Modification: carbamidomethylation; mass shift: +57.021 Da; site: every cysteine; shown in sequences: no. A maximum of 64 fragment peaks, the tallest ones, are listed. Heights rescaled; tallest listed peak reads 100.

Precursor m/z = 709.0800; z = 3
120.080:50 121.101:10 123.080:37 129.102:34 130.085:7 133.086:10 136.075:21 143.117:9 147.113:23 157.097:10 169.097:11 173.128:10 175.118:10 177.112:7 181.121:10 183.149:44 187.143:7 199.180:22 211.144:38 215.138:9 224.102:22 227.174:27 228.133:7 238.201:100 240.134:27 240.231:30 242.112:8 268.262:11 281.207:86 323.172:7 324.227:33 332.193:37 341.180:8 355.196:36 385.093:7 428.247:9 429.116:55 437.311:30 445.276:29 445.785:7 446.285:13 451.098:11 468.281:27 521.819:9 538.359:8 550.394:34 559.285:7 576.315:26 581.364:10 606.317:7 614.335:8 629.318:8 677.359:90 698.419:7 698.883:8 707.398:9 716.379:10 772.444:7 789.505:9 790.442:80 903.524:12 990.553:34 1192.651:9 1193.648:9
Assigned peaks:
147.113 → y1
332.193 → y3
445.276 → y4
576.315 → y5
677.359 → y6
790.442 → y7
903.524 → y8
990.553 → y9
1192.651 → y11
242.112 → b2
355.196 → b3
468.281 → b4
581.364 → b5
129.102 → y1-18
130.085 → y1-17
428.247 → y4-17
559.285 → y5-17
772.444 → y7-18
707.398 → y14-18^2
224.102 → b2-18
240.134 → internal PAA
324.227 → internal PII
341.180 → internal PAAT
437.311 → internal PIII
550.394 → internal PIIII
1193.648 → y11 isotope
Peptide call: (+43.01)-TPIIIIPAATTSLITMLNAK
Match probability: 99%
PTMs: carbamylation on the N-terminus | Chemical formula: C96H169N23O28S | Monoisotopic mass: 2124.2228 Da | Explained intensity: 47% | Backbone bonds with an ion: 13 of 19 | Source protein: Parafibromin (CDC73, Q6P1J9) | Residues: 359-378 | Protein's organism: Homo sapiens

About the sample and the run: Species sampled: Homo sapiens. Experimental condition: run type: fraction series; strain: HEK293; material: cells; dose: 1 mg peptide; fraction: 04. The protease used was trypsin. How were the ions fragmented? By HCD.